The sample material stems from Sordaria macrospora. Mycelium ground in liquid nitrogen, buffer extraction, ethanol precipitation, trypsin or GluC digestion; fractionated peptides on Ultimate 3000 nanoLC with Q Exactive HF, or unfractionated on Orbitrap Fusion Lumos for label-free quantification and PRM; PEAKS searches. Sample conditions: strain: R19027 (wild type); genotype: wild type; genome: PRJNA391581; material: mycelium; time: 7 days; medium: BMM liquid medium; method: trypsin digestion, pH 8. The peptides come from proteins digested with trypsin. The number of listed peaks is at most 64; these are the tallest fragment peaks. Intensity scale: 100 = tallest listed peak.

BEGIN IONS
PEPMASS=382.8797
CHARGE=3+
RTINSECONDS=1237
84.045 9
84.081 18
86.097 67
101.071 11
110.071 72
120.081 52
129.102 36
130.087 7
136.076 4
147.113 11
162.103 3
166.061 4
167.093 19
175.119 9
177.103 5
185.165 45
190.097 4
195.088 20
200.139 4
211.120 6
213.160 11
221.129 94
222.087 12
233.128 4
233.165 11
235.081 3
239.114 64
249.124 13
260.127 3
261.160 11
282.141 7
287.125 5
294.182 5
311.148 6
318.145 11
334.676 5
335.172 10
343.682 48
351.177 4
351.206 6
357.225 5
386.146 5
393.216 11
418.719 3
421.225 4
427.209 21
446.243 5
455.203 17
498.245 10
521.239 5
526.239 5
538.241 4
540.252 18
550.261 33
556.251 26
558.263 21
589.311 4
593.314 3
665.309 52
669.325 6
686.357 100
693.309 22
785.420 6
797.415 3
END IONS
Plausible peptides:
- TFLVPNRGDK 0.99
Error: -1.8 ppm
Order not shown by the fragments: T1-F2, N6-D9
Peak identities:
84.081  imm. K-NH3
86.097  imm. L/I
120.081  imm. F
129.102  y1-H2O+
130.087  y1-NH3+
147.113  y1+
221.129  a2+
249.124  b2+
334.676  y6-H2O++
335.172  y6-NH3++
343.682  y6++
393.216  y7++
540.252  internal PNRGD
589.311  y5+
669.325  y6-NH3+
686.357  y6+
785.420  y7+